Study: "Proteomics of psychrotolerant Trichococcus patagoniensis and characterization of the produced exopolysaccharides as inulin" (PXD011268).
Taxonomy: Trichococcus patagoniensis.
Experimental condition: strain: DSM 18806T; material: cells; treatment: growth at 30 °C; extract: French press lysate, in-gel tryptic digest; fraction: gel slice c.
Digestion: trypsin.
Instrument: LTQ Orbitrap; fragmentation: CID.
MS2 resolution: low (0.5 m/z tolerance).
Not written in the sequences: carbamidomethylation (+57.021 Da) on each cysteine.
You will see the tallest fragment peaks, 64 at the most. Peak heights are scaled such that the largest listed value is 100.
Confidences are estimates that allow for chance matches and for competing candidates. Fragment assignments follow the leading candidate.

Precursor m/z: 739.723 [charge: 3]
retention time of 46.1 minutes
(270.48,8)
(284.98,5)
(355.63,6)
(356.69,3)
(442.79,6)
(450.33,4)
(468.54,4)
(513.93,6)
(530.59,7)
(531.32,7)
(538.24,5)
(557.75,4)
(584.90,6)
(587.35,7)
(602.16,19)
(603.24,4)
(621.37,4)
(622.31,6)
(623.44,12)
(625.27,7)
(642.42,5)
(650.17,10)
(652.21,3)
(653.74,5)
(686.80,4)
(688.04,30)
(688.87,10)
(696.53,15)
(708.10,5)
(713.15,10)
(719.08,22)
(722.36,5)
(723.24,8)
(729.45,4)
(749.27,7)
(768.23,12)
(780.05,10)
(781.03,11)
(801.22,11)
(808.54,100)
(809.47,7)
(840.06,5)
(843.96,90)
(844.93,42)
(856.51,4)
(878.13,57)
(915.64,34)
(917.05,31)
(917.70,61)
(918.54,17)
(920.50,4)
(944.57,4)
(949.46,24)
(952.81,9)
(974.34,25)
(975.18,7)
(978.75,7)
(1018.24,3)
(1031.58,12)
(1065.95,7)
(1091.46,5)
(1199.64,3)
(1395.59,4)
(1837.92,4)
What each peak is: y10+ = 1199.64 | y13++ = 780.05 | y14++ = 808.54 | y15++ = 843.96 | y16++ = 917.70 | y17++ = 974.34 | y17+++ = 650.17 | y18+++ = 688.04 | b5+ = 531.32 | b6+ = 602.16 | b11++ = 538.24 | y12-H2O++ = 722.36 | b7-NH3+ = 642.42 | b18-NH3++ or b18-H2O++ = 949.46
Best match: GVNLM(+15.99)AGPDFGVLIITHYQR, fairly confident
Modified residues: oxidation on M5
Share of listed intensity explained: 45%
Source protein: Iron-regulated ABC transporter ATPase subunit SufC (C8U37_1126, A0A2T5IIU6)
Observed mass: 2216.147 Da
Stretches of unproven order: G1-V2, P8-F10, V12-R20